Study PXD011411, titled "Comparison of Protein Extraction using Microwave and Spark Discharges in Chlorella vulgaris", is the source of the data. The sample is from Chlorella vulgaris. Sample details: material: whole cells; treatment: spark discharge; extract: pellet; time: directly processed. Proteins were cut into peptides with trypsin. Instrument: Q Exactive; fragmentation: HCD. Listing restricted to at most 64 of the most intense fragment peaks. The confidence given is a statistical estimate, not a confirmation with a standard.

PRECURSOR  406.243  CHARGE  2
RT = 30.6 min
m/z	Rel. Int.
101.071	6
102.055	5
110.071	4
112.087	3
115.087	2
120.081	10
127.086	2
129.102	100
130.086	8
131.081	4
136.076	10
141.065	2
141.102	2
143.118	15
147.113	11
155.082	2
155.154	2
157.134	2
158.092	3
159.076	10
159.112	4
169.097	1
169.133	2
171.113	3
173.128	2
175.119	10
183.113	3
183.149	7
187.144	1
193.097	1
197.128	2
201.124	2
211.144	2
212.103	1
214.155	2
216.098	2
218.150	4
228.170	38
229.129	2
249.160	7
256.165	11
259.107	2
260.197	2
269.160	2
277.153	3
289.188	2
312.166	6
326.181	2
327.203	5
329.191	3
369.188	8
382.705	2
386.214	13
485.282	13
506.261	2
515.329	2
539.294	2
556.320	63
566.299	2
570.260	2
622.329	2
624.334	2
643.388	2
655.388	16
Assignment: [+57.0215]-VVAVGPGR
Assignment confidence: 0.85
Modifications: carbamidomethylation on the N-terminus
Chemical formula: C35H62N12O10
Backbone bonds with an ion: 6 of 7
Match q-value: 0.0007
Annotated peaks:
- y1, 175.12
- y3, 329.19
- y4, 386.21
- y5, 485.28
- y6, 556.32
- y7, 655.39
- b2, 256.17
- b3, 327.20
- y1-17, 158.09
- y3-17, 312.17
- y4-17, 369.19
- y6-17, 539.29
- a1, 129.10
- a2, 228.17
- int. GP-28, 127.09
- int. VA-28, 143.12
- int. GP, 155.08
- int. VA, 171.11
- int. GPG, 212.10
- imm. R-17, 112.09